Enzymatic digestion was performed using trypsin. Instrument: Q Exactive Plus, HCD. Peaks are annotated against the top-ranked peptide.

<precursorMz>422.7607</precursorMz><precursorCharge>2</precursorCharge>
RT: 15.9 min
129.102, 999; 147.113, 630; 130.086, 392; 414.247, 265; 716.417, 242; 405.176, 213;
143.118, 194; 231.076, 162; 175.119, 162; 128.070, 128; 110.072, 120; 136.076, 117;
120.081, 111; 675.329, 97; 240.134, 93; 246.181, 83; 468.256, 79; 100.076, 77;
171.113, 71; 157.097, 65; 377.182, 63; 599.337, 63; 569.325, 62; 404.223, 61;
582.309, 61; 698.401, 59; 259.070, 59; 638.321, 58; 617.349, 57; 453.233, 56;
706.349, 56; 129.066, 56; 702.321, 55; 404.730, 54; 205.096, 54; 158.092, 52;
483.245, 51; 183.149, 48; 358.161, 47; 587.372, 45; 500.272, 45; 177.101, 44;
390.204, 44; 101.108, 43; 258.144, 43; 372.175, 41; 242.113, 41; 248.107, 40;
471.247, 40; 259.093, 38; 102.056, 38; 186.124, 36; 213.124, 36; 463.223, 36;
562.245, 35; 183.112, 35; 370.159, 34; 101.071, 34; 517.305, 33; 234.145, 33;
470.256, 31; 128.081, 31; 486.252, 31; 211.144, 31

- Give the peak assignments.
    147.113 y1 +K
  246.181 y2 +V
  587.372 y5 +ELV
  716.417 y6 +E
  258.144 b2 +KE
  500.272 b4 +EL
  599.337 b5 +V
  698.401 b6 +V
  129.102 y1-H2O
  130.086 y1-NH3
  240.134 b2-H2O
  370.159 b3-NH3
  483.245 b4-NH3
  582.309 b5-NH3
  101.108 a1
  414.247 prec-NH3++
  372.175 int. EEL
  471.247 int. EELV
  102.056 imm E

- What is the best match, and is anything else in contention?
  {"KEELVVK": "95%"}

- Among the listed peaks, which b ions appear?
  b2, b4, b5 and b6.

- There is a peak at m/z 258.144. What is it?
  For m/z 258.144, the assignment is b2: the first 2 residues (KE), charge 1+.